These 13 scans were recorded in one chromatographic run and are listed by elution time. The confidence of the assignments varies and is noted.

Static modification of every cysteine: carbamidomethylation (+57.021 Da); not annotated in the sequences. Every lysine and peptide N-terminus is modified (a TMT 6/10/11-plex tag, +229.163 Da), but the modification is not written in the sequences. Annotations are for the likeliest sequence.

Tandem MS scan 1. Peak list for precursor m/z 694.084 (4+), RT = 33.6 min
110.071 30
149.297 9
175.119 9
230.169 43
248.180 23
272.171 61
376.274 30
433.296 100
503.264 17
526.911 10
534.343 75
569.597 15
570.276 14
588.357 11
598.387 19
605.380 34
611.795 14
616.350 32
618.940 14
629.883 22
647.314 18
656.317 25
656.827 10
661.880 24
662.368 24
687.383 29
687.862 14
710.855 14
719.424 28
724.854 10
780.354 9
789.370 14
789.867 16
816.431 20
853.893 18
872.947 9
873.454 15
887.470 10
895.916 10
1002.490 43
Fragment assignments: y1+ +K = 376.274, y2+ +G = 433.296, y3+ +T = 534.343, y4+ +A = 605.380, y5+ +N = 719.424, b3+ +EGS = 503.264, b4+ +L = 616.350, b5+ +A = 687.383, b6+ +E = 816.431, b7+ +A = 887.470, b8+ +D = 1002.490, b9++ +H = 570.276, b11++ +TA = 656.317, b12++ +H = 724.854, b13++ +E = 789.370, b14++ +E = 853.893, b14+++ = 569.597, y4-NH3+ = 588.357, b10-H2O++ = 611.795, b11-H2O++ = 647.314, imm. H = 110.071, cleaved tag = 230.169, b13++ isotope = 789.867
Top hit: EGSLAEADHTAHEEM[Oxidation]EANATGK via the M+1 peak
P(correct): 99%
Modified residues: oxidation on M15
Molecular formula: C108[13C]8H184N30[15N]2O44S
Calculated mass: 2771.3074 Da
Intensity explained: 69%
Backbone bonds with an ion: 16 of 21
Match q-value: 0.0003
Residues whose order the peaks leave open: E1-S3, T10-A11, M15-A17

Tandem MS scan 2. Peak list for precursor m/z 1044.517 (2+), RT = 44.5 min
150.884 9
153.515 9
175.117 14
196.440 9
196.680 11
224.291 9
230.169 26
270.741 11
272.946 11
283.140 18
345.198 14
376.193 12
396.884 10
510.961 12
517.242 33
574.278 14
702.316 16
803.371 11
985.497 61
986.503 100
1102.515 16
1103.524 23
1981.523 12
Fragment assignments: y1+ +R = 175.117, y3+ +SN = 376.193, y10+ = 985.497, b1+ +D = 345.198, b3+ +GD = 517.242, b5+ +GQ = 702.316, b6+ +T = 803.371, b9+ +LAN[Deamidated] = 1102.515, cleaved tag = 230.169, y10+ isotope = 986.503, b9+ isotope = 1103.524
Top hit: DGDGQTLAN[Deamidated]GLGPVGESNR via the M+1 peak
P(correct): 80%

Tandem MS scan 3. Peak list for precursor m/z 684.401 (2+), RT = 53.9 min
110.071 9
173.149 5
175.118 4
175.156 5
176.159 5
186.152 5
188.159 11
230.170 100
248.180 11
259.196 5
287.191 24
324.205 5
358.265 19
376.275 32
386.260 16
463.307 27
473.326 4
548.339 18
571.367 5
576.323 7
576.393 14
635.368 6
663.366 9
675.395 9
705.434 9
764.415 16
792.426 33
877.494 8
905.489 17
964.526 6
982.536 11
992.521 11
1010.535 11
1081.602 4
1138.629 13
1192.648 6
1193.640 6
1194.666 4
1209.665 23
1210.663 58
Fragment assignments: y1+ +K = 376.275, y2+ +S = 463.307, y3+ +L = 576.393, y4+ +E = 705.434, y6+ +W[Trp->Kynurenin]S = 982.536, y7+ +V = 1081.602, b1+ +G = 287.191, b2+ +V = 386.260, b4+ +W[Trp->Kynurenin]S = 663.366, b6+ +EL = 905.489, b7+ +S = 992.521, y6-H2O+ = 964.526, a1+ = 259.196, a2+ = 358.265, a3+ = 548.339, a4+ = 635.368, a6+ = 877.494, precursor-H2O++ = 675.395, cleaved tag = 230.170
Top hit: GVW[Trp->Kynurenin]SELSK
P(correct): 90%
Modified residues: oxidation to kynurenine on W3
Molecular formula: C56[13C]8H104N12[15N]2O18
Calculated mass: 1366.7862 Da
Intensity explained: 59%
Backbone bonds with an ion: 6 of 7
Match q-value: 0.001
Residues whose order the peaks leave open: W3-S4

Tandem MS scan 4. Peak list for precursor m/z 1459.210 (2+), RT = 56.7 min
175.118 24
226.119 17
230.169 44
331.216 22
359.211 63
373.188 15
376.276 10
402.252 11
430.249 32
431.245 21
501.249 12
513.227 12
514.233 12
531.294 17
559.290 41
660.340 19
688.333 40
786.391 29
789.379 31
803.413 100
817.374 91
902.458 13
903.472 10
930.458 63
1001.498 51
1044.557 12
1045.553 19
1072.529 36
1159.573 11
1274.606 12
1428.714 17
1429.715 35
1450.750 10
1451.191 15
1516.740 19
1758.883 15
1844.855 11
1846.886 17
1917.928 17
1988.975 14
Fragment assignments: y1+ +R = 175.118, y6+ = 803.413, y8+ +QI = 1044.557, y12+ = 1428.714, y17+ = 1844.855, b1+ +E = 359.211, b2+ +A = 430.249, b3+ +E = 559.290, b4+ +E = 688.333, b5+ +E = 817.374, b6+ +L = 930.458, b7+ +A = 1001.498, b8+ +A = 1072.529, b9+ +S = 1159.573, y6-NH3+ = 786.391, a1+ = 331.216, a2+ = 402.252, a3+ = 531.294, a4+ = 660.340, a5+ = 789.379, a6+ = 902.458, int. PQ = 226.119, int. PQF = 373.188, int. PTGEQ = 513.227, cleaved tag = 230.169, int. PTGEQ isotope = 514.233, y8+ isotope = 1045.553, y12+ isotope = 1429.715
Top hit: EAEEELAASGGQSPTGEQIPQFQQR via the M+1 peak
P(correct): 90%
Modified residues: only the fixed ones
Molecular formula: C120[13C]4H195N34[15N]O46
Calculated mass: 2915.4100 Da
Intensity explained: 84%
Backbone bonds with an ion: 13 of 24
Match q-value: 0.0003
Residues whose order the peaks leave open: G10-S13, P14-E17, Q18-I19, P20-Q24

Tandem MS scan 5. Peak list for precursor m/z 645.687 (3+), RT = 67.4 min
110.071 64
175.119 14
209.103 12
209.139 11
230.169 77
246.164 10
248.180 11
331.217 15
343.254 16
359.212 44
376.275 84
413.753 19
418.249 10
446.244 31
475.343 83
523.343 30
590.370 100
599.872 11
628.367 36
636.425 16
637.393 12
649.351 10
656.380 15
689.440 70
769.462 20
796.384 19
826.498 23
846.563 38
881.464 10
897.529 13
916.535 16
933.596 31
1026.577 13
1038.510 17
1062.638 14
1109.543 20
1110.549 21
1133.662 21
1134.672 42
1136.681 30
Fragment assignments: y1+ +K = 376.275, y2+ +V = 475.343, y3+ +D = 590.370, y4+ +V = 689.440, y5+ +H = 826.498, y5++ = 413.753, y6+ +A = 897.529, y7+ +E = 1026.577, b3+ +W[Trp->Kynurenin]QT = 649.351, b4+ +M[Oxidation] = 796.384, b6+ +IE = 1038.510, b7+ +A = 1109.543, int. AH = 209.103, imm. H = 110.071, cleaved tag = 230.169, b7+ isotope = 1110.549
Top hit: W[Trp->Kynurenin]QTM[Oxidation]IEAHVDVK
P(correct): 85%
Modified residues: oxidation to kynurenine on W1 and oxidation on M4
Molecular formula: C80[13C]8H141N19[15N]2O25S
Calculated mass: 1934.0337 Da
Intensity explained: 56%
Backbone bonds with an ion: 9 of 11
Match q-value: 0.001
Residues whose order the peaks leave open: W1-T3

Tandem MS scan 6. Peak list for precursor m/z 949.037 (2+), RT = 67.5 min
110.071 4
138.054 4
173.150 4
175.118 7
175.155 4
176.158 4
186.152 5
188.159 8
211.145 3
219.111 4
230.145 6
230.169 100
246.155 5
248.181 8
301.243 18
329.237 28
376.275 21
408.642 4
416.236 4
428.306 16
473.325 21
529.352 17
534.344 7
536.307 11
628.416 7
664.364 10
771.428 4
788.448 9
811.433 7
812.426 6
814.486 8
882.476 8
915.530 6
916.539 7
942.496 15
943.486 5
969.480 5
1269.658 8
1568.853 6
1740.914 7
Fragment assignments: y1+ +K = 376.275, y2+ +C = 536.307, y3+ +Q = 664.364, y4+ +F = 811.433, y5+ +A = 882.476, b1+ +V = 329.237, b2+ +V = 428.306, b3+ +T = 529.352, b4+ +V = 628.416, b6+ +GE = 814.486, b7+ +T = 915.530, a1+ = 301.243, cleaved tag = 230.169, b7+ isotope = 916.539
Top hit: VVTVGETVAFQCK via the M+1 peak
P(correct): 99%
Modified residues: only the fixed ones
Molecular formula: C79[13C]8H144N18[15N]2O24S
Calculated mass: 1895.0592 Da
Intensity explained: 61%
Backbone bonds with an ion: 11 of 12
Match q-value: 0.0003
Residues whose order the peaks leave open: G5-E6

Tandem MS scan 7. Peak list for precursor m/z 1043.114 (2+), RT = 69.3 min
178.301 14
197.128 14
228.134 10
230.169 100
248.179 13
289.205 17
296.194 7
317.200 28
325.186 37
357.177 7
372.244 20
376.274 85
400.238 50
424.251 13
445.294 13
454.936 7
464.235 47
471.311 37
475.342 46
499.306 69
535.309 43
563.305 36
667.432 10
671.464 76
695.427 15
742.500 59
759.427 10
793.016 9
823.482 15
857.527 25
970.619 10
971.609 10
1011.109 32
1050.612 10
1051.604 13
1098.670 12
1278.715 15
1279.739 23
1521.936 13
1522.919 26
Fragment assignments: y1+ +K = 376.274, y2+ +V = 475.342, y4+ +PV = 671.464, y5+ +A = 742.500, y6+ +D = 857.527, y7+ +L = 970.619, y8+ +Q = 1098.670, b1+ +S = 317.200, b2+ +M[Oxidation] = 464.235, b3+ +V = 563.305, b5+ +PV = 759.427, b2-CH4SO+ = 400.238, b3-CH4SO+ = 499.306, b5-CH4SO+ = 695.427, b6-CH4SO+ = 823.482, b8-CH4SO+ = 1050.612, b10-CH4SO+ = 1278.715, a1+ = 289.205, a3+ = 535.309, int. VP = 197.128, int. VQ = 228.134, int. VPV = 296.194, int. PVQ = 325.186, int. QLD = 357.177, int. VPVQ = 424.251, cleaved tag = 230.169
Top hit: SM[Oxidation]VPVQVQLDAPVVK via the M+1 peak
P(correct): 99%
Modified residues: oxidation on M2
Molecular formula: C88[13C]8H164N20[15N]2O26S
Calculated mass: 2083.2117 Da
Intensity explained: 78%
Backbone bonds with an ion: 11 of 14
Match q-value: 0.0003
Residues whose order the peaks leave open: P4-V5, Q6-V7, P12-V13

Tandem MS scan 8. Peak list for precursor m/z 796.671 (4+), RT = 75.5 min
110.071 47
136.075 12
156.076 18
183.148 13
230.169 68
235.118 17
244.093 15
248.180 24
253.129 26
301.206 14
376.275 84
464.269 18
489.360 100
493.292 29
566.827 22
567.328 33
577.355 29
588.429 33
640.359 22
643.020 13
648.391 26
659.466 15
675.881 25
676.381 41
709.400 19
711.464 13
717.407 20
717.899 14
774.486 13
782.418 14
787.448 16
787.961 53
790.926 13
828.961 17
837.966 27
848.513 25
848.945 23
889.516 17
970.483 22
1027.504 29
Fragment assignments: y1+ +K = 376.275, y2+ +I = 489.360, y3+ +V = 588.429, y4+ +A = 659.466, y5+ +D = 774.486, y6+ +D = 889.516, b1+ +A = 301.206, b5+ = 711.464, b6+ +H = 848.513, b7++ +H = 493.292, b8++ +F = 566.827, b9++ +F = 640.359, b10++ +A = 675.881, b12++ +TE = 790.926, b11-H2O++ = 717.407, int. DQ = 244.093, imm. H = 110.071, cleaved tag = 230.169, b8++ isotope = 567.328, b10++ isotope = 676.381
Top hit: APLSLHHFFATEDQDNLQDDAVIK via the M+1 peak
P(correct): 95%
Modified residues: only the fixed ones
Molecular formula: C137[13C]8H222N34[15N]2O44
Calculated mass: 3181.6450 Da
Intensity explained: 60%
Backbone bonds with an ion: 14 of 23
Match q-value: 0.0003
Residues whose order the peaks leave open: P2-L5, T11-E12, D13-Q18

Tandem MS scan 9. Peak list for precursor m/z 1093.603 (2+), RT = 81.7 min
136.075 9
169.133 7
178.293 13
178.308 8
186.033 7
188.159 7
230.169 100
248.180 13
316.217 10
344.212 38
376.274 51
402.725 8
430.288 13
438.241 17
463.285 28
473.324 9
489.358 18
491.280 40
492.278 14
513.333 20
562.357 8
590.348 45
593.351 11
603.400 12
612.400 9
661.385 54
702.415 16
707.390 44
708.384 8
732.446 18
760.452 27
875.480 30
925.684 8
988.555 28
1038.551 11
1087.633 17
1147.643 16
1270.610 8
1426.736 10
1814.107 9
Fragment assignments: y1+ +K = 376.274, y2+ +L = 489.358, y3+ +N = 603.400, y4+ +E = 732.446, y9+ = 1147.643, b1+ +N = 344.212, b2+ +F = 491.280, b3+ +V = 590.348, b4+ +A = 661.385, b5+ +V = 760.452, b7+ +YD = 1038.551, a1+ = 316.217, a2+ = 463.285, a3+ = 562.357, imm. Y = 136.075, cleaved tag = 230.169
Top hit: NFVAVYDGSSAIENLK via the M+1 peak
P(correct): 98%
Modified residues: only the fixed ones
Molecular formula: C93[13C]8H159N21[15N]2O30
Calculated mass: 2184.1832 Da
Intensity explained: 59%
Backbone bonds with an ion: 10 of 15
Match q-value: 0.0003
Residues whose order the peaks leave open: Y6-D7, G8-I12

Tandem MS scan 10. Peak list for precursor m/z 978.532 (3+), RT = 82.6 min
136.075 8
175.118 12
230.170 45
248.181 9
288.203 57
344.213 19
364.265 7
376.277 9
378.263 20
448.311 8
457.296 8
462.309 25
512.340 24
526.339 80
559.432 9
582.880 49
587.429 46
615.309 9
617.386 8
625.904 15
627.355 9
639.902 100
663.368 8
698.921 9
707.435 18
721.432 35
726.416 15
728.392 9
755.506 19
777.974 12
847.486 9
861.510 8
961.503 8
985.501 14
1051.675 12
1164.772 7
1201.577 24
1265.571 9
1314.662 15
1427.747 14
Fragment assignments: y1+ +R = 175.118, y2+ +L = 288.203, y10+ = 1265.571, b1+ +K = 587.429, b3++ +PA = 378.263, b5++ +PA = 462.309, b6+ +Q = 1051.675, b6++ = 526.339, b7++ +L = 582.880, b8++ +N = 639.902, b9++ +Y = 721.432, b10++ +L = 777.974, y5-CH4SO+ = 615.309, y6-CH4SO+ = 728.392, y8-CH4SO+ = 985.501, y10-CH4SO+ = 1201.577, y11-CH4SO+ = 1314.662, y12-CH4SO+ = 1427.747, a1+ = 559.432, imm. Y = 136.075, cleaved tag = 230.170
Top hit: KPAPAQLNYLLTDEQIM[Oxidation]EDLR via the M+1 peak
P(correct): 99%
Modified residues: oxidation on M17
Molecular formula: C124[13C]8H216N30[15N]2O40S
Calculated mass: 2931.5781 Da
Intensity explained: 74%
Backbone bonds with an ion: 11 of 20
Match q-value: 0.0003
Residues whose order the peaks leave open: P2-A3, P4-A5, T12-D19

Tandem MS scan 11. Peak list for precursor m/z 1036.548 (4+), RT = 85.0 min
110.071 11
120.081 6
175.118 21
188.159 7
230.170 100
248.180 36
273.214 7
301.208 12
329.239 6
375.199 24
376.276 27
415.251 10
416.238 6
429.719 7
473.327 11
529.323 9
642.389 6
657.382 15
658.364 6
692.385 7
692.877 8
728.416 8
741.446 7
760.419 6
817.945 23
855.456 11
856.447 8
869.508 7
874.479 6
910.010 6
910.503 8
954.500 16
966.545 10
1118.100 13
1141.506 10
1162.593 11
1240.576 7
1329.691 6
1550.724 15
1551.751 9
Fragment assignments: y1+ +R = 175.118, y3+ +AE = 375.199, y11+ = 1141.506, y12+ +V = 1240.576, y16+ = 1550.724, y17++ +K = 954.500, b1+ +A = 301.208, b2+ +N = 415.251, b4+ +LE = 657.382, b5+ +A = 728.416, b9+ = 1162.593, b10++ +K = 760.419, b11++ +D = 817.945, b12++ +I = 874.479, b13++ +A = 910.010, b14++ +I = 966.545, b17++ +TSD = 1118.100, a1+ = 273.214, imm. F = 120.081, cleaved tag = 230.170
Top hit: ANLEAFTADKDIAITSDKPAAAVGMAGSFTDAER via the M+1 peak
P(correct): 90%
Modified residues: only the fixed ones
Molecular formula: C172[13C]12H296N43[15N]3O59S
Calculated mass: 4141.1610 Da
Intensity explained: 62%
Backbone bonds with an ion: 16 of 33
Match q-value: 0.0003
Residues whose order the peaks leave open: L3-E4, F6-D9, T15-D17, P19-A22, G24-D31, A32-E33

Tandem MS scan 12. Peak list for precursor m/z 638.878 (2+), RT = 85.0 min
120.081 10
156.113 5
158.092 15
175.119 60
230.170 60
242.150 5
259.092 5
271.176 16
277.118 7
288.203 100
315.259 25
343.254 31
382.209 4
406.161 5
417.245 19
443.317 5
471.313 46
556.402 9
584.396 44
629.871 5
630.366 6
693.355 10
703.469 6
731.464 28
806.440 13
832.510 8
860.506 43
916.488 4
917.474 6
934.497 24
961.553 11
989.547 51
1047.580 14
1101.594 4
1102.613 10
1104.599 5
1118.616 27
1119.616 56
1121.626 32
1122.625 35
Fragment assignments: y1+ +R = 175.119, y2+ +L = 288.203, y3+ +E = 417.245, y5+ +FE = 693.355, y6+ +L = 806.440, y7+ +Q = 934.497, b1+ +L = 343.254, b2+ +Q = 471.313, b3+ +L = 584.396, b4+ +F = 731.464, b5+ +E = 860.506, b6+ +E = 989.547, y1-NH3+ = 158.092, y2-NH3+ = 271.176, y7-H2O+ = 916.488, y7-NH3+ = 917.474, a1+ = 315.259, a2+ = 443.317, a3+ = 556.402, a4+ = 703.469, a5+ = 832.510, a6+ = 961.553, precursor-H2O++ = 629.871, precursor-NH3++ = 630.366, int. QL = 242.150, int. EE = 259.092, int. FE = 277.118, int. FEE = 406.161, imm. F = 120.081, cleaved tag = 230.170
Top hit: LQLFEELR
P(correct): 99%
Modified residues: only the fixed ones
Molecular formula: C56[13C]4H98N13[15N]O16
Calculated mass: 1275.7390 Da
Intensity explained: 78%
Backbone bonds with an ion: 7 of 7
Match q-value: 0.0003
Residues whose order the peaks leave open: none

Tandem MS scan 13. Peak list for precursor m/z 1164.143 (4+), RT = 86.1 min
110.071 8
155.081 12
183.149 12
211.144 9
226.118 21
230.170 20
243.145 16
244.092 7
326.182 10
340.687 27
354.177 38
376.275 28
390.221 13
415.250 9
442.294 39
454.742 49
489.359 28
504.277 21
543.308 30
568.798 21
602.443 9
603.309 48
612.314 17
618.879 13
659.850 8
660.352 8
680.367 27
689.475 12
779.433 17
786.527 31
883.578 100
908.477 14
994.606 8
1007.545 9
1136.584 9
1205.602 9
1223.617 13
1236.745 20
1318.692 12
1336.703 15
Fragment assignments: y1+ +K = 376.275, y2+ +L = 489.359, y3+ +I = 602.443, y4+ +S = 689.475, y5+ +P = 786.527, y6+ +P = 883.578, y6++ = 442.294, y10+ = 1236.745, y10++ = 618.879, b2+ +NA = 415.250, b3+ +Q = 543.308, b4+ +H = 680.367, b4++ = 340.687, b5+ +V = 779.433, b5++ = 390.221, b6+ +E = 908.477, b6++ = 454.742, b7+ +V = 1007.545, b7++ = 504.277, b8+ +E = 1136.584, b8++ = 568.798, b9+ +S = 1223.617, b9++ = 612.314, b10+ +I = 1336.703, y7-NH3+ = 994.606, b9-H2O+ = 1205.602, b9-H2O++ = 603.309, b10-H2O+ = 1318.692, b10-H2O++ = 659.850, int. PG = 155.081, int. IP-CO = 183.149, int. IP = 211.144, int. QP = 226.118, int. QD = 244.092, int. PGAQ = 354.177, imm. H = 110.071, cleaved tag = 230.170, b10-H2O++ isotope = 660.352
Top hit: NAQHVEVESIPLPDM[Oxidation]PHAPSNILIQDIPLPGAQPPSILK via the M+3 peak
P(correct): 70%

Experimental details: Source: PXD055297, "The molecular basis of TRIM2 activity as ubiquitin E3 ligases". Species listed for the study: Homo sapiens and Mus musculus. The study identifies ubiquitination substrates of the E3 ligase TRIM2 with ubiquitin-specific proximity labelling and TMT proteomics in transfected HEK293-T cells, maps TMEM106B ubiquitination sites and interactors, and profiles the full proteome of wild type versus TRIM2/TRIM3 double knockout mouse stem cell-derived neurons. Sample conditions: method: TMT isobaric labelling, high pH reversed-phase fractionation, nanoLC-MS/MS DDA; fraction: fraction 3. The peptides result from digestion with trypsin. Frag. method: HCD.